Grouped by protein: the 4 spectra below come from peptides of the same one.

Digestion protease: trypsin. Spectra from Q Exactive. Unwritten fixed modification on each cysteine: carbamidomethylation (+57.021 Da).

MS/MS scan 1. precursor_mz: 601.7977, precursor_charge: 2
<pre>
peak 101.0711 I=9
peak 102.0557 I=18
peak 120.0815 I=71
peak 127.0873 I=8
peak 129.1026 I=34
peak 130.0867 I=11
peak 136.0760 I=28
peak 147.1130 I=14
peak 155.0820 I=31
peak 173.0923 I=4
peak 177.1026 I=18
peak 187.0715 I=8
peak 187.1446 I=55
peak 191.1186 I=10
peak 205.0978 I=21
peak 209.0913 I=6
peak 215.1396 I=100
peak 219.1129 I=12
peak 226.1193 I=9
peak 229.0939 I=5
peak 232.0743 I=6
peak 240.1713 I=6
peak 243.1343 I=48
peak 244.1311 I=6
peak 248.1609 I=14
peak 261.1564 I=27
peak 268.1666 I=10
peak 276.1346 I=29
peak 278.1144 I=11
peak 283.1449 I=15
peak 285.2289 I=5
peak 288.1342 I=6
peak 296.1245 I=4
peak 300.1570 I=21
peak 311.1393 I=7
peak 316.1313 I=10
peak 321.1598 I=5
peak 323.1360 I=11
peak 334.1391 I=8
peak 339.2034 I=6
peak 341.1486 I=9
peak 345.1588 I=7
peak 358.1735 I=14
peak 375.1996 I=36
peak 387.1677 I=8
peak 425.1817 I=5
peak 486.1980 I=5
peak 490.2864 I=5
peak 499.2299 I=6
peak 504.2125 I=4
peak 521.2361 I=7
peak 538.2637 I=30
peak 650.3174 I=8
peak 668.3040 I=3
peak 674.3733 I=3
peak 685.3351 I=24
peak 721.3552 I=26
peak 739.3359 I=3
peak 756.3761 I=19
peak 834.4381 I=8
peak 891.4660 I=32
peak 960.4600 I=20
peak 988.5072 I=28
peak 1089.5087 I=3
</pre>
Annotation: y1 (147.1130), y2 (261.1564), y3 (375.1996), y4 (538.2637), y5 (685.3351), y6 (756.3761), y8 (960.4600), y9 (1089.5087), b2 (243.1343), b3 (300.1570), y1-18 (129.1026), y1-17 (130.0867), y2-17 (244.1311), y3-17 (358.1735), y4-17 (521.2361), y5-17 (668.3040), y6-17 (739.3359), a2 (215.1396), internal GF-28 (177.1026), internal EG (187.0715), internal FA-28 (191.1186), internal GF (205.0978), internal FA (219.1129), internal NN (229.0939), internal GFA (276.1346), internal YN (278.1144), internal FY-28 (283.1449), internal FY (311.1393), internal EGF-18 (316.1313), internal EGF (334.1391), internal FYN (425.1817), E immonium (102.0557), F immonium (120.0815), Y immonium (136.0760)
Likeliest peptide: IEGFAFYNNK [0.99]
Looks chimeric with: TLPGIACLETK/2 at m/z 601.83, with y2 (248.1609), y4 (490.2864), y5 (650.3174), y6 (721.3552), y7 (834.4381), y8 (891.4660)

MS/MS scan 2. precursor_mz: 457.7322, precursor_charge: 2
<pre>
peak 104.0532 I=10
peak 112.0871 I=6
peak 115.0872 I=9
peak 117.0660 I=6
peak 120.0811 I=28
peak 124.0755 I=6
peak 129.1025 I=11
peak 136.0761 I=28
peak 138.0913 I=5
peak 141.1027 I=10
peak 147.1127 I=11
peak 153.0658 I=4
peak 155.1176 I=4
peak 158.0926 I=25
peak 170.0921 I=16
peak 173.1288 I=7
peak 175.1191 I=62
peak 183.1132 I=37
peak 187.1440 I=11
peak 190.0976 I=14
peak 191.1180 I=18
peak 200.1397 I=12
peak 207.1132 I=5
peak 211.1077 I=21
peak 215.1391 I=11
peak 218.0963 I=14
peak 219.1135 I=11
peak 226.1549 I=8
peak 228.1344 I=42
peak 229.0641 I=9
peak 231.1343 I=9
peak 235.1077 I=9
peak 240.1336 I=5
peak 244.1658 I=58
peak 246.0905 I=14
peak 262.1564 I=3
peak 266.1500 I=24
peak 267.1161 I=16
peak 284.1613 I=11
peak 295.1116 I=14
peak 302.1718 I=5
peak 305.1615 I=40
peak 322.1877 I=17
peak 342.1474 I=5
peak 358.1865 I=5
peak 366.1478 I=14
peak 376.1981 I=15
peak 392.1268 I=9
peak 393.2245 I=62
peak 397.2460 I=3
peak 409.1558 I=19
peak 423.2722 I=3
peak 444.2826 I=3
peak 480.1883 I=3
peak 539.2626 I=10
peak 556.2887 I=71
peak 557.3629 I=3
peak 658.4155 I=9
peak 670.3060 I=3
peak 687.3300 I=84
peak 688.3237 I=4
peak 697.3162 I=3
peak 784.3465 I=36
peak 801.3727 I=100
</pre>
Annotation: y1 (175.1191), y2 (322.1877), y3 (393.2245), y4 (556.2887), y5 (687.3300), y6 (801.3727), b2 (228.1344), y1-17 (158.0926), y2-17 (305.1615), y3-17 (376.1981), y4-17 (539.2626), y5-17 (670.3060), y6-17 (784.3465), b2-17 (211.1077), b3-17 (342.1474), a2 (200.1397), internal AF-28 (191.1180), internal YA-28 (207.1132), internal NM-28 (218.0963), internal AF (219.1135), internal YA (235.1077), internal NM (246.0905), internal MY-28 (267.1161), internal MY (295.1116), internal MYA (366.1478), internal NMY (409.1558), internal NMYA (480.1883), M immonium (104.0532), R-17 immonium (112.0871), F immonium (120.0811), Y immonium (136.0761)
Likeliest peptide: INMYAFR [0.99]

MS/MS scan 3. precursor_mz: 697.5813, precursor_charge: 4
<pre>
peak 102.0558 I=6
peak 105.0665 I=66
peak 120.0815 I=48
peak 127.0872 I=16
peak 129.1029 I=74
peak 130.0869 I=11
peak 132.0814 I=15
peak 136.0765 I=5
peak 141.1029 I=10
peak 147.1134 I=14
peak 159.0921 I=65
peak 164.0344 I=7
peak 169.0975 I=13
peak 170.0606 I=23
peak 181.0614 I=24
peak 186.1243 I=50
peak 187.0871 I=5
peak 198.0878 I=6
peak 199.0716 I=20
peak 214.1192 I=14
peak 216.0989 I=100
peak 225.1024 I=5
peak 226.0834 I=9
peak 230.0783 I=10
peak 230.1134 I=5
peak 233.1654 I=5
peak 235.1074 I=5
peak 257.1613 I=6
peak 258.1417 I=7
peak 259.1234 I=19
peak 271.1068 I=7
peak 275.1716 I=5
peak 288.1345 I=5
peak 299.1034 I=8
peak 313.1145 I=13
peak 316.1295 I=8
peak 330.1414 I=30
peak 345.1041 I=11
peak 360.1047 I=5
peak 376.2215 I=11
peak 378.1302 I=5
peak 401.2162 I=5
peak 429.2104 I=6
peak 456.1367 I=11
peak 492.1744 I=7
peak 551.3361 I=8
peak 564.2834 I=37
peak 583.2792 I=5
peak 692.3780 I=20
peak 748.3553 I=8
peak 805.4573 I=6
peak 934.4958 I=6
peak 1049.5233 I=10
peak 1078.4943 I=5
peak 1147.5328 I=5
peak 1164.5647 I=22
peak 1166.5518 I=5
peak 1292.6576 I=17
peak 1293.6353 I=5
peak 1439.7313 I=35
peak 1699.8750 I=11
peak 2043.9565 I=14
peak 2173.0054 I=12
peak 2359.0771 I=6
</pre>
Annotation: y1 (147.1134), y2 (275.1716), y3 (376.2215), y5 (564.2834), y6 (692.3780), y7 (805.4573), y8 (934.4958), y9 (1049.5233), y10 (1164.5647), y11 (1292.6576), y12 (1439.7313), y14 (1699.8750), y17 (2043.9565), y18 (2173.0054), y19 (2359.0771), b2 (216.0989), b3 (330.1414), b4 (429.2104), y1-18 (129.1029), y1-17 (130.0869), y2-18 (257.1613), y2-17 (258.1417), y10-17 (1147.5328), y18-17^2 (1078.4943), b2-18 (198.0878), b2-17 (199.0716), b3-17 (313.1145), a4 (401.2162), internal KG (186.1243), internal NV (214.1192), internal ND (230.0783), internal TQ (230.1134), internal WE-28 (288.1345), internal WE (316.1295), internal NDD (345.1041), internal DDE (360.1047), internal DDF (378.1302), internal NDDF (492.1744), E immonium (102.0558), F immonium (120.0815), W immonium (159.0921)
Likeliest peptide: SQNVWENDDFIFKDDEIKGMTQK [0.99]

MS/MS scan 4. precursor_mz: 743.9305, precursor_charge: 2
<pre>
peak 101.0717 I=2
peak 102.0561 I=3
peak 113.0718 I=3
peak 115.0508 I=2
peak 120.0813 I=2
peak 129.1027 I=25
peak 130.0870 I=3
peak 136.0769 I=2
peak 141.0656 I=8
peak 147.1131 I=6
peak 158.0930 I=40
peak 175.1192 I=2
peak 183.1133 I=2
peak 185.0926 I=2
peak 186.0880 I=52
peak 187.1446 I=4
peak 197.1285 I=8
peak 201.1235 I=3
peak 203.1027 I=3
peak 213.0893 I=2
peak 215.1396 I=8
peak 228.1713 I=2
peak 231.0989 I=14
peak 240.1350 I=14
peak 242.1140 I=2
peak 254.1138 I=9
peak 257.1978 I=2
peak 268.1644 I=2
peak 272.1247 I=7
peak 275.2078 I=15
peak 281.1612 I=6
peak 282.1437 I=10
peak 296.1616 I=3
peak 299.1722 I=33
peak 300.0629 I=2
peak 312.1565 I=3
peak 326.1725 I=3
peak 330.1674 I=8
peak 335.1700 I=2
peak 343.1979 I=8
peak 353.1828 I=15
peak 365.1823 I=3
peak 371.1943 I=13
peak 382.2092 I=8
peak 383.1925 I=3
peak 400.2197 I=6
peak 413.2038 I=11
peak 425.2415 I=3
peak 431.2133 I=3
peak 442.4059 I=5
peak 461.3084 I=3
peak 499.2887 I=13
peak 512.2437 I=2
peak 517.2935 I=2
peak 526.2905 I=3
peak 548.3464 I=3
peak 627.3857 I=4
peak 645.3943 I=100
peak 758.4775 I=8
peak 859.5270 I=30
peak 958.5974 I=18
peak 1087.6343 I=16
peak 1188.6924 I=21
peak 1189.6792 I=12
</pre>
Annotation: y1 (147.1131), y2 (275.2078), y4 (461.3084), y5 (548.3464), y6 (645.3943), y7 (758.4775), y8 (859.5270), y9 (958.5974), y10 (1087.6343), y11 (1188.6924), b2 (186.0880), b3 (299.1722), b4 (400.2197), y1-18 (129.1027), y1-17 (130.0870), y2-18 (257.1978), y6-18 (627.3857), b3-18 (281.1612), b3-17 (282.1437), b4-18 (382.2092), b4-17 (383.1925), a2 (158.0930), internal VT-18 (183.1133), internal PS (185.0926), internal LT-28 (187.1446), internal LT-18 (197.1285), internal VT (201.1235), internal TE-28 (203.1027), internal TE-18 (213.0893), internal LT (215.1396), internal VK (228.1713), internal TE (231.0989), internal PSS-18 (254.1138), internal PSS (272.1247), internal TEV-18 (312.1565), internal TEV (330.1674), internal PSSV (371.1943), internal TEVT (431.2133), internal PSSVK (499.2887), E immonium (102.0561)
Likeliest peptide: NALTEVTIPSSVKK [0.99]

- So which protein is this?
  Leucine-rich repeat domain-containing protein (FUT82_03380, A0A0B7GWD2, Treponema phagedenis).

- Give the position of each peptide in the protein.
  SQNVWENDDFIFKDDEIKGMTQK (2-24), IEGFAFYNNK (96-105), NALTEVTIPSSVKK (148-161), INMYAFR (162-168).

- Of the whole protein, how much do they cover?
  Together they cover 54 out of 196 residues (28%).